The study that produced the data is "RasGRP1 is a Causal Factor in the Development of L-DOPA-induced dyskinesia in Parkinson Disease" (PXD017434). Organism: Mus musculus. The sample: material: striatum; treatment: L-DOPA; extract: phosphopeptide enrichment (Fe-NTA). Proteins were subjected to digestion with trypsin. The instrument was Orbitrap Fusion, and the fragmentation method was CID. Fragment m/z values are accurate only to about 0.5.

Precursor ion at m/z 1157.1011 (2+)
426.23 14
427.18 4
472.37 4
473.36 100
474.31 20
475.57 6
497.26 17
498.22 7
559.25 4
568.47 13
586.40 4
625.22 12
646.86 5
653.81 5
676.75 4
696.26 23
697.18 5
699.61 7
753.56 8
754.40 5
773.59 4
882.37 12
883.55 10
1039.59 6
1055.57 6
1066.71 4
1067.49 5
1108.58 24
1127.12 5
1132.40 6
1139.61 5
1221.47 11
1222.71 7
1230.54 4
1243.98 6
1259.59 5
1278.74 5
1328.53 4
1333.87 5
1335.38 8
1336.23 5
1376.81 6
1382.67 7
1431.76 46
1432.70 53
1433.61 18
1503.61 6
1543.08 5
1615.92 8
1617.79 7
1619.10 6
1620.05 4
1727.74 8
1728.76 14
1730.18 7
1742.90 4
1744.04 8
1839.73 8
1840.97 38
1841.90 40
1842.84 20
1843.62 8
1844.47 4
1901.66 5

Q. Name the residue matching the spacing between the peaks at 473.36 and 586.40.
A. The spacing comes out at 113.04. That corresponds to leucine or isoleucine (L/I), residue mass 113.08.

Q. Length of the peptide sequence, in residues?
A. It has 21 residues.

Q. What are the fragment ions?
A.
473.36  y2
586.40  y3
699.61  y4
1221.47  y8
1431.76  y10
1617.79  y12
426.23  b5
497.26  b6
625.22  b8
696.26  b9
753.56  b10
882.37  b11
1259.59  b14
1727.74  b18
1840.97  b19
1333.87  y10-H3PO4
1728.76  y14-NH3
1742.90  b19-H3PO4
1328.53  a15
568.47  b7 or y3-H2O
1108.58  prec-H3PO4^2
427.18  b5 M+1
474.31  y2 M+1
498.22  b6 M+1
697.18  b9 M+1
754.40  b10 M+1
1841.90  b19 M+1

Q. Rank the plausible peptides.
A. (+42.01)-AAAVAAAGAGEPLS(+79.97)PEELLPK(+229.16), 0.99

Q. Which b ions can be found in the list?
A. b5, b6, b8, b9, b10, b11, b14, b18 and b19.

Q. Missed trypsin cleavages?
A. Zero missed sites.

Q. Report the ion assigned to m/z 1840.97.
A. What appears at m/z 1840.97 is b19, namely the first 19 residues (AAAVAAAGAGEPLSPEELL), charge 1+.